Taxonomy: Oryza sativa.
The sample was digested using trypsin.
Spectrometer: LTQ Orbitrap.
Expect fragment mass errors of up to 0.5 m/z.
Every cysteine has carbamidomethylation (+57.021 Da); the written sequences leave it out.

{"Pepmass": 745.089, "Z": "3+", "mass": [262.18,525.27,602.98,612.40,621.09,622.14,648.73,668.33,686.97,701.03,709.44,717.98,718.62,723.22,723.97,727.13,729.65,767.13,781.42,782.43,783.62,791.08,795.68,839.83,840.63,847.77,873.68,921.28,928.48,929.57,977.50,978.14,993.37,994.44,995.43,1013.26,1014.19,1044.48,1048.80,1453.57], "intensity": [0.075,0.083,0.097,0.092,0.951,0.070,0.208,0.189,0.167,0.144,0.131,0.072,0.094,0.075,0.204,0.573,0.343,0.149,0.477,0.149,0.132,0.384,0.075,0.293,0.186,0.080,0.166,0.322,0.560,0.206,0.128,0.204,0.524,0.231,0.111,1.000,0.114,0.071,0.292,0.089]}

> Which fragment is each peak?
1013.26: y20++, 621.09: y13++, 727.13: y15++, 928.48: y10, 993.37: b9, 781.42: b7, 921.28: y18++, 1048.80: y21++, 929.57: y10 iso1, 668.33: b6, 873.68: b17++, 782.43: b7 iso1, 977.50: y19++, 847.77: y17++, 262.18: b3-H2O, 717.98: y15-H2O++, 1044.48: b21++

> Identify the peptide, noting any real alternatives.
HAALFQIPDPSKPSGTVAAVVK
Confidence in the match: firm, 99%
Lower-ranked matches: none found

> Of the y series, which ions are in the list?
y10, y13, y15, y17, y18, y19, y20 and y21.

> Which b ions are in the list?
b6, b7, b9, b17 and b21.